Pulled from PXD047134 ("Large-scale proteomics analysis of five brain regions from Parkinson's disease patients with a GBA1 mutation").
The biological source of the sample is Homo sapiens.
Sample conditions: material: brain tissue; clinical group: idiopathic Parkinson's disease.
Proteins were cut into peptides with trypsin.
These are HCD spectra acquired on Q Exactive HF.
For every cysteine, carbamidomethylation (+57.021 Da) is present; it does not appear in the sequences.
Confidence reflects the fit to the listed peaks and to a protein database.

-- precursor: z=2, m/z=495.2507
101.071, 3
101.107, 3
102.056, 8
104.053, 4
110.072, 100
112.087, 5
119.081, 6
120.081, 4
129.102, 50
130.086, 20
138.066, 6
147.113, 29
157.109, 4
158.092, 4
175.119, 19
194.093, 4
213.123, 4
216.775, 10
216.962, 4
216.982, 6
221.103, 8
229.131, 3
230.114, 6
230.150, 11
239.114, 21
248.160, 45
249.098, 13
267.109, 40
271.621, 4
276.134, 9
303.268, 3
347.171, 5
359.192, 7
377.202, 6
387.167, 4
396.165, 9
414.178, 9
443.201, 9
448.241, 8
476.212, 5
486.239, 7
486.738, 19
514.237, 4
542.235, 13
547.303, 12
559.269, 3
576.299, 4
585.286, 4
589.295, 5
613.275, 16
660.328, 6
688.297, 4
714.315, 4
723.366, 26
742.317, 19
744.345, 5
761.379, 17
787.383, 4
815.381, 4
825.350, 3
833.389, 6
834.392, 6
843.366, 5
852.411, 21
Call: RGNDAVMAR, strong
Calculated mass: 988.4872 Da | Mass error: -0.4 ppm | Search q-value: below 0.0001 | Protein: Cytoplasmic aconitate hydratase (ACO1, P21399) | Residues: 713-721 | Measured neutral mass: 988.487 Da | Residues the ladder does not order: G2-D4, V6-M7
Assignments: 104.053 = imm(M) | 112.087 = imm(R-NH3) | 157.109 = y1-H2O | 158.092 = y1-NH3 | 175.119 = y1 | 229.131 = y2-NH3 | 443.201 = b4 | 486.239 = p-H2O^2 | 486.738 = p-NH3^2 | 514.237 = b5 | 547.303 = y5 | 744.345 = b7 | 787.383 = a8 | 815.381 = b8 | 833.389 = y8 | 834.392 = y8 isotope
Apparently also in the isolation window: HEFQAETK, charge 2, m/z 495.24; its peaks: 147.113 = y1 | 248.160 = y2 | 267.109 = b2 | 377.202 = y3 | 414.178 = b3 | 448.241 = y4 | 542.235 = b4 | 576.299 = y5 | 613.275 = b5 | 723.366 = y6 | 742.317 = b6 | 843.366 = b7 | 852.411 = y7